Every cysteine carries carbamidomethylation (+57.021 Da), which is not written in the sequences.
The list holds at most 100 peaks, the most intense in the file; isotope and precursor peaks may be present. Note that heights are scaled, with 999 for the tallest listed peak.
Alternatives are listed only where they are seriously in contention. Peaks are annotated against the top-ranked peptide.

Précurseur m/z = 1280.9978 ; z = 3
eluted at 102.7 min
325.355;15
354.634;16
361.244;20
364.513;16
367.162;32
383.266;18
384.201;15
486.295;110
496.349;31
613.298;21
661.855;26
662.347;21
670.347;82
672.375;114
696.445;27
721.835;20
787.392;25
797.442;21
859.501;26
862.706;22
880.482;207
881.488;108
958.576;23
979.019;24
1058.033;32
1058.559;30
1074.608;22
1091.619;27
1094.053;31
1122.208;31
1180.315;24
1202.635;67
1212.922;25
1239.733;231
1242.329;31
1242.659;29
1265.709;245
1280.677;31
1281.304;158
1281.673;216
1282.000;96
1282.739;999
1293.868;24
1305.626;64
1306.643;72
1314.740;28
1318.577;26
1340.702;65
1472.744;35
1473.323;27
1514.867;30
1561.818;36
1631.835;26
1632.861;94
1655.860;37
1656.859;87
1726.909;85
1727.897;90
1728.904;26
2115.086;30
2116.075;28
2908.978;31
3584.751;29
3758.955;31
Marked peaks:
ion	m/z
y3 +TLK	361.244
y6 +HVV	696.445
y7 +Y	859.501
y8 +V	958.576
y11 +LQD	1314.740
y14 +ADM	1631.835
y19	2115.086
y19++	1058.033
b5	670.347
b6++ +P	384.201
b7 +L	880.482
b11	1340.702
b14 +VTD	1655.860
b15 +A	1726.909
y27-NH3++	1472.744
b11-H2O++	661.855
b11-NH3++	662.347
b7 iso1	881.488
y19 iso1	2116.075
Candidate peptides:
#1 (carb)-LGRWNPLPLSYVTDAPDATVADMLQDVYHVVTLK: probable
Chemical formula: C174H270N44O52S | Calculated mass: 3839.9556 Da | Share of listed intensity explained: 21% | Bonds covered: 12 of 33 | Species: Homo sapiens

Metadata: Biological source: Homo sapiens. The sample: strain: U2OS; treatment: untreated; time: 0 h; extract: His10-SUMO-2 conjugate purification (denaturing). The enzyme used for digestion was trypsin. Fragmented using HCD.